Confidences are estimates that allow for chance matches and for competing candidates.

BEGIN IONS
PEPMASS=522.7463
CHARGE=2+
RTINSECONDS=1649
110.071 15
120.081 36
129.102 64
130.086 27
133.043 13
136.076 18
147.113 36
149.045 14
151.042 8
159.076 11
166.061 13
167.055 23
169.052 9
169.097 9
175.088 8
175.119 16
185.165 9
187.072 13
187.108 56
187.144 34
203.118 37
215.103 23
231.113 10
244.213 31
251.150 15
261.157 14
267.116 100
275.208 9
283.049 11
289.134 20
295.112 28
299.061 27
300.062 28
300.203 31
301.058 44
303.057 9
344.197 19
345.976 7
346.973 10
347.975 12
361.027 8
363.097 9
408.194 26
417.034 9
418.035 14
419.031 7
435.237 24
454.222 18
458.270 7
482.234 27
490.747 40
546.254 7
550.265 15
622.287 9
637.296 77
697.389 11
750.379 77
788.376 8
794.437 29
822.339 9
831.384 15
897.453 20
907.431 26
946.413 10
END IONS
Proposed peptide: M(+15.99)FLSDC(+57.02)KK (confidence 0.99)
Elemental formula: C44H73N11O14S2
Theoretical neutral mass: 1043.4780 Da
Matched intensity: 45%
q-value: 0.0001
Observed mass: 1043.478 Da
Order not shown by the fragments: none
Peak annotations: 120.081 (imm. F); 129.102 (y1-H2O); 130.086 (y1-NH3); 133.043 (imm. C(cam)); 147.113 (y1); 231.113 (b2-CH4SO); 267.116 (a2); 275.208 (y2); 295.112 (b2); 344.197 (b3-CH4SO); 363.097 (internal SDC(+57.02)); 408.194 (b3); 435.237 (y3); 490.747 (p-CH4SO++); 546.254 (b5-CH4SO); 550.265 (y4); 637.296 (y5); 750.379 (y6); 897.453 (y7)

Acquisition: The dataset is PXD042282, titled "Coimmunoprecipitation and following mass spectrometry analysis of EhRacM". Derived from Entamoeba histolytica HM-1:IMSS. The study asks which proteins bind the Rho small GTPase EhRacM, a negative regulator of macropinocytosis in Entamoeba histolytica. HA-tagged EhRacM and an empty HA vector (mock) were expressed in trophozoites, crosslinked, and immunoprecipitated with anti-HA. Three independent co-IP pairs were analysed by shotgun proteomics. The proteins underwent trypsin digestion. The spectra were recorded on Orbitrap Fusion Lumos.